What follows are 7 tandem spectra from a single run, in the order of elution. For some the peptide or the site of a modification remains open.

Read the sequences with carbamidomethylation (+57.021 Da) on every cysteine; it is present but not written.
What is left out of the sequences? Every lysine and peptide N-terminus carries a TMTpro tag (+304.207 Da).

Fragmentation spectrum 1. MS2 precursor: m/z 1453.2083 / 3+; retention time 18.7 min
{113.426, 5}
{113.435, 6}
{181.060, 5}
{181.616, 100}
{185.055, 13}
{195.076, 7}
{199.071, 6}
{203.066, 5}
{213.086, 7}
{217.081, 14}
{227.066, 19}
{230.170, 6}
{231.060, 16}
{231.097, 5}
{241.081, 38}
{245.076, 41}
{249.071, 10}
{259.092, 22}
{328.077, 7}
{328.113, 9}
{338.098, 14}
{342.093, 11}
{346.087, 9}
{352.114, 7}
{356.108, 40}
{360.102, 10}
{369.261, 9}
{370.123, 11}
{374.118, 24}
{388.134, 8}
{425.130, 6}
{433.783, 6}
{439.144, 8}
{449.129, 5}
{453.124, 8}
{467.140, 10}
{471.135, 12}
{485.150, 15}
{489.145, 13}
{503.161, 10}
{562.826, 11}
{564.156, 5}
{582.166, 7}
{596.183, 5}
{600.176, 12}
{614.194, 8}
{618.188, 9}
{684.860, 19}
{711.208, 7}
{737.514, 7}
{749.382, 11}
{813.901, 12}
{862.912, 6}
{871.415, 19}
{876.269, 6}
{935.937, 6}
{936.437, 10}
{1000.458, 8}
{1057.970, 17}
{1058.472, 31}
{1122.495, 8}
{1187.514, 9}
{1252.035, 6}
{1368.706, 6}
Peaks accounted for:
249.071	y2 +DD
737.514	b1 +K
369.261	b1(2+)
433.783	b2(2+) +E
562.826	b4(2+) +EE
1368.706	b6 +ED
684.860	b6(2+)
749.382	b7(2+) +E
813.901	b8(2+) +E
871.415	b9(2+) +D
935.937	b10(2+) +E
1000.458	b11(2+) +E
1057.970	b12(2+) +D
1122.495	b13(2+) +E
231.060	y2-H2O
346.087	y3-H2O
342.093	int DED-H2O
356.108	int EED-H2O
360.102	int DED
370.123	int EEE-H2O
374.118	int EED
388.134	int EEE
489.145	int DEED
503.161	int EEED
936.437	b10(2+) iso1
1058.472	b12(2+) iso1
ID: KEEEEDEEDEEDEEEEEDEEDEDEEEDDDD
Confidence: highly likely
Calculated monoisotopic mass: 4356.5985 Da
Intensity explained: 42%
Bonds covered: 12 of 29

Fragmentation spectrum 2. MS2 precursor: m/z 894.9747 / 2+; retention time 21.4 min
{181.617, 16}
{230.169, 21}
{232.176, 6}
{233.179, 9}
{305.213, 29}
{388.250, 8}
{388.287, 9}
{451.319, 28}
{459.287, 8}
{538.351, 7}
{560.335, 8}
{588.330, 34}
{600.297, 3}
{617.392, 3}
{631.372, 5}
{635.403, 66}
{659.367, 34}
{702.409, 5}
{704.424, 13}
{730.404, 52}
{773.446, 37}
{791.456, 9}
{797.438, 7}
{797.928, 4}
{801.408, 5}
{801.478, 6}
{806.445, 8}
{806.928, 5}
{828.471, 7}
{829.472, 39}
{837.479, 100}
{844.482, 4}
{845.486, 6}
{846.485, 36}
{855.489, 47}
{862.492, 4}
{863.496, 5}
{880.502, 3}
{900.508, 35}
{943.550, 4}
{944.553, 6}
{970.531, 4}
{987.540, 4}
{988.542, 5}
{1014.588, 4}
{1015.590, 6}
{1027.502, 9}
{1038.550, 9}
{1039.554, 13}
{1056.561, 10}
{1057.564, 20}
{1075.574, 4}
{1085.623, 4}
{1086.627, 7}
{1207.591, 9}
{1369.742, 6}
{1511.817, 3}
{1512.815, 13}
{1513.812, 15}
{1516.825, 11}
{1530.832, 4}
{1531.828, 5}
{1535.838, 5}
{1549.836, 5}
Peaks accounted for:
451.319	y1 +K
538.351	y2 +S
635.403	y3 +P
459.287	b2 +PG
588.330	b3 +E
659.367	b4 +A
730.404	b5 +A
829.472	b6 +V
900.508	b7 +A
987.540	b8 +S
617.392	y3-H2O
704.424	y4-H3PO4
791.456	y5-H3PO4
862.492	y6-H3PO4
1056.561	b9-H3PO4
560.335	a3
631.372	a4
702.409	a5
801.478	a6
305.213	tag ion
988.542	b8 iso1
ID: PGEAAVASS[Phospho]PSK
Confidence: almost certain
Calculated monoisotopic mass: 1787.9316 Da
Intensity explained: 44%
Bonds covered: 10 of 11

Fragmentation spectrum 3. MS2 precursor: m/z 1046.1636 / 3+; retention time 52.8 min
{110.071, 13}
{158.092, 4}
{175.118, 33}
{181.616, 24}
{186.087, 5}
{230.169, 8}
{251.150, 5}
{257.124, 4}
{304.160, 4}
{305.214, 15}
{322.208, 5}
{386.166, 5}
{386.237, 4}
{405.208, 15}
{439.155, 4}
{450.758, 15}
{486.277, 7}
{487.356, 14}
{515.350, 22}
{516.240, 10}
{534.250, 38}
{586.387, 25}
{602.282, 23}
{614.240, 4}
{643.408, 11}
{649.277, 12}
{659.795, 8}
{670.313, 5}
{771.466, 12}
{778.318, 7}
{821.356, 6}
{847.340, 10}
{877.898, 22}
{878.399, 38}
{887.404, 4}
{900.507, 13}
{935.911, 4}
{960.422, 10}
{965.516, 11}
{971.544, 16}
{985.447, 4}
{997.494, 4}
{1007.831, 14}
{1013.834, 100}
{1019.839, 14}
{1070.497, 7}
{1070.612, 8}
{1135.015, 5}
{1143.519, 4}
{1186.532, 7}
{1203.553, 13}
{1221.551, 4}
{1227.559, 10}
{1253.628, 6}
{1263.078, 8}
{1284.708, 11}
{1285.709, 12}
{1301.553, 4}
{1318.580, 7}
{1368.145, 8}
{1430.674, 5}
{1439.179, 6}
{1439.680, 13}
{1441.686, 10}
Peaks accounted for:
175.118	y1 +R
304.160	y2 +E
405.208	y3 +T
534.250	y4 +E
649.277	y5 +D
778.318	y6 +E
515.350	b2 +PL
586.387	b3 +A
643.408	b4 +G
771.466	b5 +Q
900.507	b6 +E
971.544	b7 +A
1070.612	b8 +V
1284.708	b10 +VD
158.092	y1-NH3
516.240	y4-H2O
847.340	y7-H3PO4
960.422	y8-H3PO4
1203.553	y10-H3PO4
602.282	y10-H3PO4(2+)
1318.580	y11-H3PO4
659.795	y11-H3PO4(2+)
821.356	y14-H3PO4(2+)
877.898	y15-H3PO4(2+)
487.356	a2
186.087	int GQ
251.150	int LH
257.124	int AGQ
386.166	int AGQE
439.155	int HADD
110.071	imm. H
305.214	tag ion
878.399	y15-H3PO4(2+) iso1
1285.709	b10 iso1
ID: PLAGQEAVVDLHADDSRIS[Phospho]EDETER
Confidence: highly likely
Calculated monoisotopic mass: 3135.4682 Da
Intensity explained: 58%
Bonds covered: 14 of 24

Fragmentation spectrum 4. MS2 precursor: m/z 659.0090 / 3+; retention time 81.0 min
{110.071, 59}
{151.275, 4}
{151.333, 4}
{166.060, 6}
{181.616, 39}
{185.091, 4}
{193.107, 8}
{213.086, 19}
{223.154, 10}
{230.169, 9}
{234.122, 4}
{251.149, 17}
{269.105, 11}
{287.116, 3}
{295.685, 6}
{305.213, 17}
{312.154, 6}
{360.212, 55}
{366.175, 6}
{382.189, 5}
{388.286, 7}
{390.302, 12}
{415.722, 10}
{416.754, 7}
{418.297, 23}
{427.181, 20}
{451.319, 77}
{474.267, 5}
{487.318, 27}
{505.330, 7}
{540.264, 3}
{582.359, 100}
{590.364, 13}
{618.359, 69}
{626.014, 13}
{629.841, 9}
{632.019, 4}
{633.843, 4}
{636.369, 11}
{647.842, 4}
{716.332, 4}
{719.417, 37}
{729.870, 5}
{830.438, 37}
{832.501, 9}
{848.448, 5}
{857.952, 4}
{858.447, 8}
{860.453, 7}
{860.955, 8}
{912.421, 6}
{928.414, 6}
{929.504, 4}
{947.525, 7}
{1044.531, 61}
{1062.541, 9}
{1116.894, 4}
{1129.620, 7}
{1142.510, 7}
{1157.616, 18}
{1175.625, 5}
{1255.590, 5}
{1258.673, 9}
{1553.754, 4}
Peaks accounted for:
451.319	y1 +K
582.359	y2 +M
719.417	y3 +H
360.212	y3(2+)
832.501	y4 +L
416.754	y4(2+)
947.525	y5 +D
474.267	y5(2+)
1258.673	y8 +PDV
629.841	y8(2+)
418.297	b1 +I
716.332	b3 +S[Phospho]M
928.414	b5 +PD
1142.510	b7 +VD
1255.590	b8 +L
729.870	y10-H3PO4(2+)
487.318	b2-H3PO4
618.359	b3-H3PO4
830.438	b5-H3PO4
929.504	b6-H3PO4
1044.531	b7-H3PO4
1157.616	b8-H3PO4
647.842	b9-H3PO4(2+)
390.302	a1
626.014	precursor-H3PO4(3+)
185.091	int PD-CO
213.086	int PD
223.154	int LH-CO
251.149	int LH
269.105	int HM
312.154	int PDV
366.175	int DLH
382.189	int LHM
427.181	int PDVD
540.264	int PDVDL
110.071	imm. H
305.213	tag ion
ID: IS[Phospho]MPDVDLHMK at M+1
Confidence: almost certain
Calculated monoisotopic mass: 1973.0013 Da
Intensity explained: 79%
Bonds covered: 8 of 10

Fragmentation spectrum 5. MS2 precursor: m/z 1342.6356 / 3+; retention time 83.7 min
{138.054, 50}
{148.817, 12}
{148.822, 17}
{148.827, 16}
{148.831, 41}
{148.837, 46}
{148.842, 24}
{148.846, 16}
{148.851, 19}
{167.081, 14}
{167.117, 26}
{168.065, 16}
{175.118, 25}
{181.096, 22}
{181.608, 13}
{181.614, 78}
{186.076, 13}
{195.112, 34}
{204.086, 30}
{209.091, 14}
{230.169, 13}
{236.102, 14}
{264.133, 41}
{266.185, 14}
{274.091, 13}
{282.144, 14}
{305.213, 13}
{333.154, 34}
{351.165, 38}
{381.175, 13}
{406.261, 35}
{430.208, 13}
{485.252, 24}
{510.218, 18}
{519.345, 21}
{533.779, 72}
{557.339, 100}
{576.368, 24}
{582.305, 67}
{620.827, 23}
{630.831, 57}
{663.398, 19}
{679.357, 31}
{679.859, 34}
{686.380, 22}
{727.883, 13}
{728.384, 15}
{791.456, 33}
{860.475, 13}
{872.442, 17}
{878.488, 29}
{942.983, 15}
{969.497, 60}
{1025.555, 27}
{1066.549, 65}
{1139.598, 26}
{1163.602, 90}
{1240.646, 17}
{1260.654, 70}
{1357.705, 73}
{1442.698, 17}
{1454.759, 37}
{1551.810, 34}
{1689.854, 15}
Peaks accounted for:
175.118	y1 +R
557.339	y5
686.380	y6 +E
872.442	y8 +GE
969.497	y9 +P
485.252	y9(2+)
1066.549	y10 +P
533.779	y10(2+)
1163.602	y11 +P
582.305	y11(2+)
1260.654	y12 +P
630.831	y12(2+)
1357.705	y13 +P
679.357	y13(2+)
1454.759	y14 +P
727.883	y14(2+)
1551.810	y15 +P
406.261	b1 +T
519.345	b2 +L
576.368	b3 +G
663.398	b4 +S
791.456	b5 +Q
878.488	b6 +S
1025.555	b7 +F
1139.598	b8 +N
1240.646	b9 +T
1442.698	b11 +SD
860.475	b6-H2O
167.117	int PP-CO
195.112	int PP
264.133	int PPS-H2O
282.144	int PPS
381.175	int PPGE
510.218	int PPGEE
305.213	tag ion
679.859	y13(2+) iso1
728.384	y14(2+) iso1
ID: TLGSQSFNTSDSAMLT[Phospho]PPSS[Phospho]PPPPPPPGEEPATLR at M+1
Confidence: less likely
Also possible: TLGSQSFNTSDS[Phospho]AMLTPPSS[Phospho]PPPPPPPGEEPATLR at M+1 - less likely; TLGSQSFNTSDSAMLTPPS[Phospho]S[Phospho]PPPPPPPGEEPATLR at M+1 - less likely; TLGSQSFNTSDS[Phospho]AMLT[Phospho]PPSSPPPPPPPGEEPATLR at M+1 - less likely

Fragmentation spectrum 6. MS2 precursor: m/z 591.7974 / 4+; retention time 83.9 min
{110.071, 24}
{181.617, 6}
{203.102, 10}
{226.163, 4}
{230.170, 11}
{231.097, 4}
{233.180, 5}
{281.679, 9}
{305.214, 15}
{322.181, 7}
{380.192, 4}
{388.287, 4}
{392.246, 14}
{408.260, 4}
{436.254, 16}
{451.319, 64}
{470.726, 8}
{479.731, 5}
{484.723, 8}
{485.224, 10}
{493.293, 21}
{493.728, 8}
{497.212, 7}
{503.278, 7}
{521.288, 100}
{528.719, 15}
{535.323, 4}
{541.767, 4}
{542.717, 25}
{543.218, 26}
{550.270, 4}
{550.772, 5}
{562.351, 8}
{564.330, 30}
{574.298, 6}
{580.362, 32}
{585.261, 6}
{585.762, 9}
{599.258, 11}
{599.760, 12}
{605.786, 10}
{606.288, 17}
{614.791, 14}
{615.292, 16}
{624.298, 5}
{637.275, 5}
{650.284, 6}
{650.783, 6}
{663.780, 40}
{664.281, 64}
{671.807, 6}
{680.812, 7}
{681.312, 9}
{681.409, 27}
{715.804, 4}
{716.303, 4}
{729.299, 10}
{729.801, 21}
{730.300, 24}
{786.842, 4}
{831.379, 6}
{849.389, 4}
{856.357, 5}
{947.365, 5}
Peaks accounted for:
451.319	y1 +K
226.163	y1(2+)
580.362	y2 +E
681.409	y3 +T
436.254	b1 +M
947.365	b5
542.717	b6(2+) +H
599.258	b7(2+) +I
663.780	b8(2+) +E
729.299	b9(2+) +M
562.351	y2-H2O
281.679	y2-H2O(2+)
849.389	b5-H3PO4
493.728	b6-H3PO4(2+)
550.270	b7-H3PO4(2+)
614.791	b8-H3PO4(2+)
408.260	a1
380.192	int HIE
637.275	int PCHIE
110.071	imm. H
305.214	tag ion
543.218	b6(2+) iso1
550.772	b7-H3PO4(2+) iso1
599.760	b7(2+) iso1
615.292	b8-H3PO4(2+) iso1
664.281	b8(2+) iso1
ID: MSS[Phospho]PCHIEMILTEK
Confidence: highly likely
Also possible: MS[Phospho]SPCHIEMILTEK - less likely
Calculated monoisotopic mass: 2363.1586 Da
Intensity explained: 51%
Bonds covered: 9 of 13

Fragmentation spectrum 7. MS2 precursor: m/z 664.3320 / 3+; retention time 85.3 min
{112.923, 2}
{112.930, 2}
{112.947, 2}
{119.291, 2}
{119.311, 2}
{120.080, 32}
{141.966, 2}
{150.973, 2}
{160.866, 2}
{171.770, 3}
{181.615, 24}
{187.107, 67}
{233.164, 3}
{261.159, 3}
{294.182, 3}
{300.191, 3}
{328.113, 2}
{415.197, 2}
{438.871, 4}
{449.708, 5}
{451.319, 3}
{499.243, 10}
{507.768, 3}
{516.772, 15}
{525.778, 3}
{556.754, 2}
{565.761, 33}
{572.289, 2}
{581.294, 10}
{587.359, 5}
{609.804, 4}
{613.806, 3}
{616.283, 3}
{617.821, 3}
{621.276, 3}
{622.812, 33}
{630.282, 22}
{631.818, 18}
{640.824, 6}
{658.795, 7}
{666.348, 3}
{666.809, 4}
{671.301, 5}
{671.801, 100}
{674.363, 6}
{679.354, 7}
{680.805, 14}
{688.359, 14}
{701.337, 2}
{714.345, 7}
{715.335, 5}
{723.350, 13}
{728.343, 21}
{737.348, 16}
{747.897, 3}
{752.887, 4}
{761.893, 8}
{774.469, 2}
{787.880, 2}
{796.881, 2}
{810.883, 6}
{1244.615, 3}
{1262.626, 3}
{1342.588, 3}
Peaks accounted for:
187.107	y2 +PA
300.191	y3 +L
415.197	b5(2+)
565.761	b8(2+) +SVD
630.282	b9(2+) +E
680.805	b10(2+) +T
737.348	b11(2+) +L
810.883	b12(2+) +F
587.359	b3-H3PO4
294.182	b3-H3PO4(2+)
449.708	b6-H2O(2+)
499.243	b7-H2O(2+)
516.772	b8-H3PO4(2+)
556.754	b8-H2O(2+)
581.294	b9-H3PO4(2+)
621.276	b9-H2O(2+)
1262.626	b10-H3PO4
1342.588	b10-H2O
631.818	b10-H3PO4(2+)
671.801	b10-H2O(2+)
688.359	b11-H3PO4(2+)
728.343	b11-H2O(2+)
761.893	b12-H3PO4(2+)
233.164	int LF-CO
261.159	int LF
120.080	imm. F
ID: RGS[Phospho]SGSVDETLFALPA
Confidence: highly likely
Also possible: RGSS[Phospho]GSVDETLFALPA - less likely
Calculated monoisotopic mass: 1989.9733 Da
Intensity explained: 69%
Bonds covered: 8 of 15

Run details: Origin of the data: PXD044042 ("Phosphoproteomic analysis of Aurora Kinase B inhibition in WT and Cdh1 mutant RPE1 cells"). Sample origin: Homo sapiens. The study asks how inhibition of Aurora kinase B with barasertib changes protein phosphorylation in wild-type and Cdh1 mutant RPE1 cells. Conditions were multiplexed with TMT16 labelling, and phosphopeptides were enriched and analysed; both runs hold the pooled labelled mix. Sample conditions: strain: RPE1; material: cells; tmt mix: wild type and Cdh1 mutant, barasertib and untreated. Proteolysis was carried out with trypsin. The mass spectrometer used was Orbitrap Eclipse, with HCD as the fragmentation method.